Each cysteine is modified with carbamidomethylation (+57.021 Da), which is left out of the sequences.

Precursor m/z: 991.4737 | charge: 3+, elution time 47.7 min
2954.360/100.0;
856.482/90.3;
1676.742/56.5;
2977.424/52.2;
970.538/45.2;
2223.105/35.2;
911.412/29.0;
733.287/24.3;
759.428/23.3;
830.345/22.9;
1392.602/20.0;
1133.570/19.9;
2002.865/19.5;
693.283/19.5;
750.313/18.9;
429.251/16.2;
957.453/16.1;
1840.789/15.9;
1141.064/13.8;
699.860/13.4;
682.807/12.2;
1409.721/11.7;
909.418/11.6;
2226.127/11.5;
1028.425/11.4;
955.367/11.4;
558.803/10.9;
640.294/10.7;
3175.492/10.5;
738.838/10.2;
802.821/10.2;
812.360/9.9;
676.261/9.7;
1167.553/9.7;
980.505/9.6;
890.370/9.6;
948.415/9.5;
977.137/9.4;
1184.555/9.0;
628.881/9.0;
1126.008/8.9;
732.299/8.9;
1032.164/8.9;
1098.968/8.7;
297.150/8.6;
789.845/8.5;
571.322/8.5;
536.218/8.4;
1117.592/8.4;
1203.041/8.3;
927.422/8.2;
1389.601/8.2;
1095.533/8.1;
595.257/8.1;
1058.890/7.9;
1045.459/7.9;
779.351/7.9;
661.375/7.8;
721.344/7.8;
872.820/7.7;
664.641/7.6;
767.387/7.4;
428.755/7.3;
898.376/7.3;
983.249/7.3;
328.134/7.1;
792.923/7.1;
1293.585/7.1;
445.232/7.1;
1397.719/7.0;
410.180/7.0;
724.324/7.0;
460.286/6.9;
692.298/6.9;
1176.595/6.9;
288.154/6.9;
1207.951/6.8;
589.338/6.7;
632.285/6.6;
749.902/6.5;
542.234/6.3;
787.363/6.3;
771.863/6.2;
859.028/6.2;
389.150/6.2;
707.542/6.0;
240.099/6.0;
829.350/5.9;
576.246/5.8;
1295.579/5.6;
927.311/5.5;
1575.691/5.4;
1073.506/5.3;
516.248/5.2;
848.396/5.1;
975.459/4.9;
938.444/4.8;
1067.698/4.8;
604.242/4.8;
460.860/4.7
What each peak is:
y4 460.286
y5 589.338
y7 759.428
y8 856.482
y8++ 428.755
y9 970.538
y12 1397.719
y20 2223.105
b7 693.283
b8 750.313
b11 1045.459
b14 1389.601
b16 1575.691
b17 1676.742
b19 2002.865
y5-H2O 571.322
y22-NH3++ 1167.553
b6-H2O 604.242
b7-NH3 676.261
b8-H2O 732.299
b8-NH3 733.287
b9-H2O 829.350
b9-NH3 830.345
b11-NH3 1028.425
internal-SVT 288.154
internal-PPTSEQ 640.294
Candidate: NTDGSFAGPPTSEQSVTYYNPVAEALTR
Confidence: fairly confident
Other possibilities: none
Mods: none
Precursor error: +5.3 ppm
From protein: TonB-linked outer membrane protein, SusC/RagA family (SAMN05444388_102529, A0A1M5JH18)
Species: Flavobacterium johnsoniae
Precursor neutral mass: 2971.399 Da
Residues whose order the peaks leave open: N1-A7, P9-T11, S12-Q14, S15-V16, V22-A23, A25-R28

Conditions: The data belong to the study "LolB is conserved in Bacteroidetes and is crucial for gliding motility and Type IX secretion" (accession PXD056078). The biological source of the sample is Flavobacterium johnsoniae. Digested with trypsin. The instrument in this experiment was timsTOF Pro.